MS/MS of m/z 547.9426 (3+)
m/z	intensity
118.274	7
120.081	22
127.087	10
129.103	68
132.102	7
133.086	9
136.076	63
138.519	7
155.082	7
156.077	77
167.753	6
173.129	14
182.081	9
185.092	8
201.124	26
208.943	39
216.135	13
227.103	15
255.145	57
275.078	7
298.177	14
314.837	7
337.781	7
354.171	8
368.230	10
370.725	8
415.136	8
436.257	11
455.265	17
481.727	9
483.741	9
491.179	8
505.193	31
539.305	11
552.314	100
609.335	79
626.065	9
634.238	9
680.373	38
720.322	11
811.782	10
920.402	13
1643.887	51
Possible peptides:
#1 ISKPEYDEAGPSIVH - 99%
Elemental formula: C73H112N18O25 | Theoretical neutral mass: 1640.8046 Da | Error: +0.8 ppm | Bond coverage: 8 of 14 | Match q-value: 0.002 | Protein match: Actin, gamma-enteric smooth muscle (ACTG2, P63267) | Protein's organism: Homo sapiens | Order not shown by the fragments: I1-S2, K3-E8
Assigned peaks: 156.077 [y1]; 255.145 [y2]; 368.230 [y3]; 455.265 [y4]; 552.314 [y5]; 609.335 [y6]; 680.373 [y7]; 201.124 [b2]; 481.727 [b8²⁺]; 173.129 [a2]; 127.087 [int GP-CO]; 155.082 [int GP]; 185.092 [int PS]; 216.135 [int SK]; 227.103 [int PE]; 298.177 [int PSI]; 505.193 [int PEYD]; 634.238 [int PEYDE]; 136.076 [Imm-Y]

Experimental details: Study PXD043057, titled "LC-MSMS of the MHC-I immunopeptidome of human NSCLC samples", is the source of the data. Sample species: Homo sapiens. Recorded for this sample: material: lung tumor tissue; clinical group: non-small cell lung carcinoma; extract: MHC class I immunoprecipitation (W6/32), eluted peptides. Which protease was used? None; the peptides were measured undigested. The spectra were recorded on orbitrap.